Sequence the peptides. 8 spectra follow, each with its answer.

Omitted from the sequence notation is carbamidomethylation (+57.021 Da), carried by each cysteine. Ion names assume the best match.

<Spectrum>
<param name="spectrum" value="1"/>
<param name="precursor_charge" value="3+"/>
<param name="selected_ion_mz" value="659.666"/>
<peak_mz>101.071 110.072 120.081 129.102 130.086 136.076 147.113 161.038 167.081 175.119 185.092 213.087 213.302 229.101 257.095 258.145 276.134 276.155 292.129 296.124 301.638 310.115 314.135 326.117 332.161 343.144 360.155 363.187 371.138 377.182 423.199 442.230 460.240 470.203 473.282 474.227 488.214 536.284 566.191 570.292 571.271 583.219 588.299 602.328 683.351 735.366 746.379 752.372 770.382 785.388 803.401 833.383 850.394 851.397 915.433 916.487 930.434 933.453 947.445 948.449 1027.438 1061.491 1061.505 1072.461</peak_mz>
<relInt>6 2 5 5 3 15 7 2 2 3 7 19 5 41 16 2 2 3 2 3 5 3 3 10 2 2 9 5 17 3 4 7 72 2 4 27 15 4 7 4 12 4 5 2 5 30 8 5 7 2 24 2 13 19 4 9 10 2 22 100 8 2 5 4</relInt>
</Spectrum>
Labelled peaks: {"175.119": "y1+ +R", "473.282": "y4+ +ANI", "602.328": "y5+ +E", "746.379": "y7+ +SG", "803.401": "y8+ +G", "916.487": "y9+ +L", "310.115": "b3+ +DGH", "423.199": "b4+ +L", "536.284": "b5+ +L", "683.351": "b6+ +F", "770.382": "b7+ +S", "933.453": "b8+ +Y", "1061.505": "b9+ +Q", "785.388": "y8-H2O+", "752.372": "b7-H2O+", "915.433": "b8-H2O+", "101.071": "immonium Q", "110.072": "immonium H", "120.081": "immonium F", "136.076": "immonium Y"}
Top candidate: DGHLLFSYQLGSGEANIR 99%

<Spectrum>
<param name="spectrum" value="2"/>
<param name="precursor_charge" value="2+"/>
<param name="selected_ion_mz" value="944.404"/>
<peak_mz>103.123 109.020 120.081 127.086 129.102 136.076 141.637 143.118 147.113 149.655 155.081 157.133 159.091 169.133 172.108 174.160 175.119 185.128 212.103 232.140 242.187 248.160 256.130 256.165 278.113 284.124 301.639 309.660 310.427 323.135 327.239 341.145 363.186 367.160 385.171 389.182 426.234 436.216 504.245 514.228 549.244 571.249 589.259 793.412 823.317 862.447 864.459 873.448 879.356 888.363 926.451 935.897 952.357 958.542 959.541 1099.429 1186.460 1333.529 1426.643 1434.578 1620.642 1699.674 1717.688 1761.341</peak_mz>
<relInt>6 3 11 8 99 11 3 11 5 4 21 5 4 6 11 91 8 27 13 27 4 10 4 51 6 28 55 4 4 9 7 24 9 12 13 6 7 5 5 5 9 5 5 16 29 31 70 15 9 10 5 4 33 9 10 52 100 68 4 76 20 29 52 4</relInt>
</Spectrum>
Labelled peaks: {"175.119": "y1+ +R", "232.140": "y2+ +G", "549.244": "y5+ +GME", "823.317": "y7+ +CN", "952.357": "y8+ +E", "1099.429": "y9+ +F", "1186.460": "y10+ +S", "1333.529": "y11+ +F", "1434.578": "y12+ +T", "1620.642": "y14+ +GE", "1717.688": "y15+ +P", "1699.674": "y15-H2O+", "879.356": "y16-NH3++", "436.216": "b5-H2O+", "143.118": "a2+", "935.897": "prec-NH3++", "127.086": "internal GP-CO", "155.081": "internal GP", "212.103": "internal GPG", "284.124": "internal PGE", "341.145": "internal GPGE", "385.171": "internal PGET", "120.081": "immonium F"}
Top candidate: IGPGETFSFECNGMEGR 99%

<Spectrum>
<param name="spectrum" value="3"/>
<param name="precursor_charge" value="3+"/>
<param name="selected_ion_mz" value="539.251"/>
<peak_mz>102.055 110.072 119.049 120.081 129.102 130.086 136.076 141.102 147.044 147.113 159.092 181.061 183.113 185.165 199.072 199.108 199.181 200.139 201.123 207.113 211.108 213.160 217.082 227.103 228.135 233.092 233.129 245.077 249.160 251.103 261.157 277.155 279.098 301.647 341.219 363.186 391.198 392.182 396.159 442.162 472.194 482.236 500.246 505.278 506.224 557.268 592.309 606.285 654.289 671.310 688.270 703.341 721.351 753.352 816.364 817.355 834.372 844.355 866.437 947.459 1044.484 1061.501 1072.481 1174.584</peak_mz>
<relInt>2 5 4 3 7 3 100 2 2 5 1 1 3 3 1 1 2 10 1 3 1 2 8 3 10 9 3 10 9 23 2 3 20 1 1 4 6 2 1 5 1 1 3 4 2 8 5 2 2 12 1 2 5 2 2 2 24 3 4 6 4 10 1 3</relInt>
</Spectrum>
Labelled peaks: {"147.113": "y1+ +K", "363.186": "y3+ +SE", "500.246": "y4+ +H", "557.268": "y5+ +G", "671.310": "y6+ +N", "834.372": "y7+ +Y", "947.459": "y8+ +I", "1061.501": "y9+ +N", "1174.584": "y10+ +L", "279.098": "b2+ +YD", "442.162": "b3+ +Y", "129.102": "y1-H2O+", "130.086": "y1-NH3+", "482.236": "y4-H2O+", "654.289": "y6-NH3+", "816.364": "y7-H2O+", "817.355": "y7-NH3+", "1044.484": "y9-NH3+", "251.103": "a2+", "199.072": "internal SE-H2O", "200.139": "internal LN-CO", "217.082": "internal SE", "228.135": "internal LN", "249.160": "internal YL-CO", "277.155": "internal YL", "341.219": "internal LNI", "391.198": "internal YLN", "392.182": "internal DYL", "472.194": "internal YNGH", "506.224": "internal DYLN", "102.055": "immonium E", "110.072": "immonium H", "136.076": "immonium Y"}
Top candidate: YDYLNIYNGHSEK 99%

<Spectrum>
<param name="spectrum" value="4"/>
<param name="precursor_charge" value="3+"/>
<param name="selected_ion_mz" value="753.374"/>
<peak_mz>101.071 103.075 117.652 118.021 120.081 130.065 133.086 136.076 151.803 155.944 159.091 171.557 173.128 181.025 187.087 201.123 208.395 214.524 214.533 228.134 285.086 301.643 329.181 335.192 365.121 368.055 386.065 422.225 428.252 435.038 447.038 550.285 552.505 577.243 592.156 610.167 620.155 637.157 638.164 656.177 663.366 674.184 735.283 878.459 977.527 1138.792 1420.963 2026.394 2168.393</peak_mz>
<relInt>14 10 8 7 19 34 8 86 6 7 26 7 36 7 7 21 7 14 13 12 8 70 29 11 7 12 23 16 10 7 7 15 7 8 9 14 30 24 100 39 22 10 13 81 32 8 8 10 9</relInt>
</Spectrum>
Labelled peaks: {"335.192": "y3+ +STK", "422.225": "y4+ +S", "550.285": "y5+ +Q", "663.366": "y6+ +L", "878.459": "y8+ +SQ", "977.527": "y9+ +V", "201.123": "b2+ +TV", "329.181": "b3+ +Q", "428.252": "b4+ +V", "173.128": "a2+", "228.134": "internal VQ", "101.071": "immonium Q", "120.081": "immonium F", "136.076": "immonium Y", "159.091": "immonium W"}
Top candidate: TVQVANGFWDYVSQLQSSTK 90%

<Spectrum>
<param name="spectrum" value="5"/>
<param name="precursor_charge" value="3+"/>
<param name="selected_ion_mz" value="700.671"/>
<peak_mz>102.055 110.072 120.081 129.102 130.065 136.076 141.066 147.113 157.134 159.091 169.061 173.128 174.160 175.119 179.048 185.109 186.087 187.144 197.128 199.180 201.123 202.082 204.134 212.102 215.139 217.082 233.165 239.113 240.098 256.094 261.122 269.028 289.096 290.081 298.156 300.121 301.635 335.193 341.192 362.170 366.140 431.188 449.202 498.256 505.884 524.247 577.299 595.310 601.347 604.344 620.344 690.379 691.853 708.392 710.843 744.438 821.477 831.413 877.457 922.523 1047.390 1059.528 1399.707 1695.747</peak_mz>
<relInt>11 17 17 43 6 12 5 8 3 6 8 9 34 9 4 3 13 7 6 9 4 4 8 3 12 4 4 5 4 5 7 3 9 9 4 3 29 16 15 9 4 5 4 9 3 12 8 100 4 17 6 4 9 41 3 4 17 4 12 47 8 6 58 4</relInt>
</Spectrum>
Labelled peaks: {"147.113": "y1+ +K", "335.193": "y3+ +TS", "498.256": "y4+ +Y", "595.310": "y5+ +P", "298.156": "y5++", "708.392": "y6+ +L", "821.477": "y7+ +L", "922.523": "y8+ +T", "186.087": "b2+ +AN", "129.102": "y1-H2O+", "577.299": "y5-H2O+", "690.379": "y6-H2O+", "169.061": "b2-NH3+", "256.094": "b3-NH3+", "1047.390": "b11-H2O+", "362.170": "internal PYT", "449.202": "internal PYTS", "102.055": "immonium E", "136.076": "immonium Y"}
Top candidate: ANSDSGSETESITLLPYTSK 90%

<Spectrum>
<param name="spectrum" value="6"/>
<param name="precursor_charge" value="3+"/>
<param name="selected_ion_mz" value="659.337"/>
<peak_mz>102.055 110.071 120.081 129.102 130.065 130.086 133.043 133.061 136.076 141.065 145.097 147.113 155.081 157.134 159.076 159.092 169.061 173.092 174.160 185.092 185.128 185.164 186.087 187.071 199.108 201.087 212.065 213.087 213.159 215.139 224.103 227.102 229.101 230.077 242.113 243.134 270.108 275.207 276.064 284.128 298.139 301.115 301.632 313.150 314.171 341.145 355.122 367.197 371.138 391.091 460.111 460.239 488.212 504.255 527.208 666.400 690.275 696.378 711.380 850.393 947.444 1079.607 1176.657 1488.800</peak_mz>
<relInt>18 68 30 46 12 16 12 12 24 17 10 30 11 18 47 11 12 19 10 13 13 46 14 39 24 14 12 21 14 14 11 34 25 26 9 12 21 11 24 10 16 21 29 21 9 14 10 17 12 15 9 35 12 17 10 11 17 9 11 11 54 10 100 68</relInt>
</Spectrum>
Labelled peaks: {"147.113": "y1+ +K", "275.207": "y2+ +K", "666.400": "y5+ +MLF", "1079.607": "y8+ +WQV", "1176.657": "y9+ +P", "696.378": "y12++ +GSA", "1488.800": "y13+ +P", "187.071": "b2+ +GE", "129.102": "y1-H2O+", "130.086": "y1-NH3+", "169.061": "b2-H2O+", "270.108": "b3-H2O+", "341.145": "b4-H2O+", "159.076": "a2+", "224.103": "internal PGS-H2O", "242.113": "internal PGS", "298.139": "internal AEP", "313.150": "internal PGSA", "102.055": "immonium E", "120.081": "immonium F", "159.092": "immonium W"}
Top candidate: GETAEPGSAPWQVMLFKK 90%

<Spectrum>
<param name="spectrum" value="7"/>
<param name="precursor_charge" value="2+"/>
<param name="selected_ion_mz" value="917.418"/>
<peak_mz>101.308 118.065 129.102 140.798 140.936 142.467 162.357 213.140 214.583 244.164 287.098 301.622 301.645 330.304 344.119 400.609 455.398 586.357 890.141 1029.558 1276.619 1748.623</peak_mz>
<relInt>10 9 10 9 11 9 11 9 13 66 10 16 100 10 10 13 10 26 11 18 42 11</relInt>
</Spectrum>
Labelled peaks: {"244.164": "y2+ +PK", "586.357": "y6+", "1029.558": "y10+", "1276.619": "y12+ +SC", "287.098": "b3+ +GDN", "344.119": "b4+ +G", "129.102": "y1-H2O+"}
Top candidate: GDNGDVSCSNEIGVSVPK 90%

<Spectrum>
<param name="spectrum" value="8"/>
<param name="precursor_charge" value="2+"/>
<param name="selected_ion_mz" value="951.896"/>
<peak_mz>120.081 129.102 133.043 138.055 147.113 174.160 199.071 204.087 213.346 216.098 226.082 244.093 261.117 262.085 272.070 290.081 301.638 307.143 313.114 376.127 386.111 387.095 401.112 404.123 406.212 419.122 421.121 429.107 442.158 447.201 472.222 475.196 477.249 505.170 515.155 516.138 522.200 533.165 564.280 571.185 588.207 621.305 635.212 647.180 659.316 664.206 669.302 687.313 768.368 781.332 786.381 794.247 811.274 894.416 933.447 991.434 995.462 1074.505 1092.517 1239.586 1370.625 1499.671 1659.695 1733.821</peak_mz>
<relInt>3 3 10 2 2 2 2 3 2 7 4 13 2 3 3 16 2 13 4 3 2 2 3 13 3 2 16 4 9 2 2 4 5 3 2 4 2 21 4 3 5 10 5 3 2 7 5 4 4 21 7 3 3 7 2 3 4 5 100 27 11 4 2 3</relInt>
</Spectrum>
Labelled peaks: {"147.113": "y1+ +K", "307.143": "y2+ +C", "406.212": "y3+ +V", "477.249": "y4+ +A", "564.280": "y5+ +S", "621.305": "y6+ +G", "781.332": "y7+ +C", "894.416": "y8+ +I", "995.462": "y9+ +T", "1092.517": "y10+ +P", "1239.586": "y11+ +F", "1370.625": "y12+ +M", "1499.671": "y13+ +E", "1659.695": "y14+ +C", "244.093": "b2+ +NE", "404.123": "b3+ +C", "533.165": "b4+ +E", "664.206": "b5+ +M", "811.274": "b6+ +F", "129.102": "y1-H2O+", "1074.505": "y10-H2O+", "226.082": "b2-H2O+", "386.111": "b3-H2O+", "387.095": "b3-NH3+", "515.155": "b4-H2O+", "516.138": "b4-NH3+", "647.180": "b5-NH3+", "794.247": "b6-NH3+", "216.098": "a2+", "376.127": "a3+", "505.170": "a4+", "262.085": "internal EC-CO", "272.070": "internal EC-H2O", "290.081": "internal EC", "401.112": "internal ECE-H2O", "419.122": "internal ECE", "421.121": "internal CEM", "472.222": "internal PTIC", "120.081": "immonium F", "133.043": "immonium C(cam)"}
Top candidate: NECEMFPTICGSAVCK 99%

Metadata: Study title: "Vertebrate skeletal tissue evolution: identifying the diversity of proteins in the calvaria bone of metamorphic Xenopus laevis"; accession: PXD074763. Sample source (organism): Xenopus laevis. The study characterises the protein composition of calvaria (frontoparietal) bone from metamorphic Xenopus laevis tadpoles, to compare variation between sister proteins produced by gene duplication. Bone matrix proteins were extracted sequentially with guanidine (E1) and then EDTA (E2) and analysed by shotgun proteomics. Enzyme: trypsin. The instrument used was Q Exactive HF-X. These are deconvoluted peaks, so an ion of higher charge, the precursor included, can appear at its 1+ m/z.